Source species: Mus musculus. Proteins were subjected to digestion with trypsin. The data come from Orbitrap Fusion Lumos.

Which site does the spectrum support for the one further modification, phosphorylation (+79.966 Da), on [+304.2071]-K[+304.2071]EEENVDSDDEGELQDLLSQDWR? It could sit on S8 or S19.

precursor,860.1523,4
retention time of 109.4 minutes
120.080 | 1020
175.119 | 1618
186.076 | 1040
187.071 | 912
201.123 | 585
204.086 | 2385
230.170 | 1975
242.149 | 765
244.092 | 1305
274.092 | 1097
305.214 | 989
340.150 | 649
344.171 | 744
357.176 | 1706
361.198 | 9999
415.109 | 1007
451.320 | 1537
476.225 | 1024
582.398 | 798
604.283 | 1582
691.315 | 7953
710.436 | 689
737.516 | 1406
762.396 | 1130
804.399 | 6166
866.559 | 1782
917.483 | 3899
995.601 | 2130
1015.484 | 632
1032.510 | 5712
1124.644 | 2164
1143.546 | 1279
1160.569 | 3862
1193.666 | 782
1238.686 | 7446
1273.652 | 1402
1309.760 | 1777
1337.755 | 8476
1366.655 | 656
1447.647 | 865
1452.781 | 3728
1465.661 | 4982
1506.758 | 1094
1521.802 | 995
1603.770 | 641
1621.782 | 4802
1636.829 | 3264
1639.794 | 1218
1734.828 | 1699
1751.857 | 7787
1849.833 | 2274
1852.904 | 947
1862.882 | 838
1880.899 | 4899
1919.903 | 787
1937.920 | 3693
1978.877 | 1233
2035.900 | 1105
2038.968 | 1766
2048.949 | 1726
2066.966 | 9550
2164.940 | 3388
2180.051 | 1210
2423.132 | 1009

The location is S8: [+304.2071]-K[+304.2071]EEENVDS[+79.9663]DDEGELQDLLSQDWR. Ion evidence (y5 at 691.315, y6 at 804.399 and y8 at 1032.510) fits S8, not S19.

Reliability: 99%
Annotation: 175.119 y1, 187.071 EG internal, 201.123 LS internal, 242.149 LQ internal, 244.092 EN internal, 305.214 tag ion, 344.171 y2-17, 357.176 LQD internal, 361.198 y2, 476.225 y3, 604.283 y4, 691.315 y5, 737.516 b1, 804.399 y6, 866.559 b2, 917.483 y7, 995.601 b3, 1015.484 y8-17, 1032.510 y8, 1124.644 b4, 1143.546 y9-17, 1160.569 y9, 1238.686 b5, 1273.652 y10, 1309.760 a6, 1337.755 b6, 1452.781 b7, 1521.802 b8-98, 1636.829 b9-98, 1751.857 b10-98, 1849.833 b10, 1880.899 b11-98, 1937.920 b12-98, 1978.877 b11, 2035.900 b12, 2066.966 b13-98, 2164.940 b13, 2180.051 b14-98, 2423.132 b16-98